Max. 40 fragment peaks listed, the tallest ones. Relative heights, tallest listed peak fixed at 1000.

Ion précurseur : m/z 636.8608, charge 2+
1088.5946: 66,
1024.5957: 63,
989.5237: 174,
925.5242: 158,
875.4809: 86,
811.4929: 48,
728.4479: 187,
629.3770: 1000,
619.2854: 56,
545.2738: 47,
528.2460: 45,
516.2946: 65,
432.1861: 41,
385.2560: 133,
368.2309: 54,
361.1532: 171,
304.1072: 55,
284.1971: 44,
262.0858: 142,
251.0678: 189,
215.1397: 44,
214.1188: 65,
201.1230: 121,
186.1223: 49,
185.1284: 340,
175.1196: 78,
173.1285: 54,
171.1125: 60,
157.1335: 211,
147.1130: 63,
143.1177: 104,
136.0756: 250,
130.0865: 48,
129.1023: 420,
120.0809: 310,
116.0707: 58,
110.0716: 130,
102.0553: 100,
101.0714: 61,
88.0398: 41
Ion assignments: 385.2560: y3+ +PRL; 629.3770: y5+ +PF; 728.4479: y6+ +V; 875.4809: y7+ +M(+15.99); 989.5237: y8+ +N; 1088.5946: y9+ +V; 185.1284: b2+ +LA; 284.1971: b3+ +V; 545.2738: b5+ +NM(+15.99); 368.2309: y3-NH3+; 925.5242: y8-CH4SO+; 1024.5957: y9-CH4SO+; 528.2460: b5-NH3+; 157.1335: a2+; 143.1177: AV-CO internal; 171.1125: AV internal; 186.1223: VN-CO internal; 214.1188: VN internal; 262.0858: NM(+15.99) internal; 361.1532: VNM(+15.99) internal; 120.0809: immonium F
What it could be: {"LAVNM(+15.99)VPFPRL": "99%"}
Chemical formula: C59H97N15O14S
Calculated monoisotopic mass: 1271.7060 Da
Explained intensity: 65%
Bond coverage: 6 of 10
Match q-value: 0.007
Neutral mass: 1271.707 Da
Specificity: one end was not made by the enzyme
Order taken from the database: L1-A2, P7-F8, P9-L11

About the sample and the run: The sample material stems from Pocillopora acuta. Sample details: material: whole larvae (pool of 10); time: planula larva. Cleavage enzyme: trypsin. Instrument and fragmentation method: Q Exactive HF, HCD.